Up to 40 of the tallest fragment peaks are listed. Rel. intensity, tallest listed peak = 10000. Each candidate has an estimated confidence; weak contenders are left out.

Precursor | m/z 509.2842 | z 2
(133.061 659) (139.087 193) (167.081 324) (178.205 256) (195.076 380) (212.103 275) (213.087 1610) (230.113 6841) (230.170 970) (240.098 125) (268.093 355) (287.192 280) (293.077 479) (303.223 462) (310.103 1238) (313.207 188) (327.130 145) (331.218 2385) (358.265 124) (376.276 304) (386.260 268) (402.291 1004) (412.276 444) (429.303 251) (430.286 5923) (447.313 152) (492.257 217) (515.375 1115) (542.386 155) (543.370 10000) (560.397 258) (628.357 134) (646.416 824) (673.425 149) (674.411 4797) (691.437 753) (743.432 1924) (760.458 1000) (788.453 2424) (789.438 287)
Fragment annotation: 133.061 y1 +N, 230.113 y2 +P, 331.218 b1 +(+229.16)-T, 430.286 b2 +V, 543.370 b3 +L, 674.411 b4 +M, 788.453 b5 +N, 212.103 y2-H2O, 213.087 y2-NH3, 327.130 y3-NH3, 412.276 b2-H2O, 303.223 a1, 402.291 a2, 515.375 a3, 646.416 a4, 760.458 a5, 230.170 tag ion
Candidates: {"(+229.16)-TVLMNPN": 0.99}
Modified residues: a TMT 6/10/11-plex tag on the N-terminus
Formula: C41[13C]4H77N10[15N]O13S
Calculated mass: 1016.5528 Da
Bonds covered: 6 of 6
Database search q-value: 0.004
Taxon: Mus musculus
Neutral mass: 1016.554 Da
Peptide ends: one end was not made by the enzyme
Residues whose order the peaks leave open: none

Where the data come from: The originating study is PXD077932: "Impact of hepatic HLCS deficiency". Organism of origin: Mus musculus. Conditions of this sample: run type: fraction series; material: liver; genotype: Hlcs floxed; time: 24 h fasted; tmt mix: eGFP-injected control and iCre-injected Hlcs liver knockout; fraction: 4. Cleavage enzyme: trypsin. The measurements used Orbitrap Fusion Lumos as the mass spectrometer and HCD for fragmentation.